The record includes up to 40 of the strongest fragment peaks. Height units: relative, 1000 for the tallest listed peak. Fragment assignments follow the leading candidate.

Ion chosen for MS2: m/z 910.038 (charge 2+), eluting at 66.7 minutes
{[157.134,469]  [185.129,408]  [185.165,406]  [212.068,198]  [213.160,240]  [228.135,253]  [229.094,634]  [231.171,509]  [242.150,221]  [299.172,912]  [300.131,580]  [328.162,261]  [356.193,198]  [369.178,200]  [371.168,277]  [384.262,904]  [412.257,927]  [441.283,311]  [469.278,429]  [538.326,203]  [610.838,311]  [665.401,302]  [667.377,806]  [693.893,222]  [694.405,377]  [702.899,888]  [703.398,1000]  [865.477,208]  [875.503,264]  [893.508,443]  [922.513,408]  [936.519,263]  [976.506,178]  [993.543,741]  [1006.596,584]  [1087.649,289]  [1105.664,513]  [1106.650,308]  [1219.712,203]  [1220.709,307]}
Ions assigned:
y2 +VI: 231.171
b2 +AL: 185.129
b3 +G: 242.150
b4 +G: 299.172
b5 +I: 412.257
b6 +G: 469.278
b8 +PV: 665.401
b10 +DL: 893.508
b11 +L: 1006.596
b12 +V: 1105.664
b13 +N: 1219.712
y2-H2O: 213.160
b10-H2O: 875.503
b12-H2O: 1087.649
a2: 157.134
a5: 384.262
a6: 441.283
internal-LGG: 228.135
internal-NNA: 300.131
internal-VNN: 328.162
internal-GPVD: 369.178
internal-NNAA: 371.168
internal-PVDLL: 538.326
Likeliest peptide: ALGGIGPVDLLVNNAALVI, probability 99%
PTMs: none
Intensity explained: 57%
Bonds covered: 11 of 18
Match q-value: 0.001

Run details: Recorded for this sample: material: lung. The peptides result from digestion with trypsin. The technique used to fragment the peptides was HCD.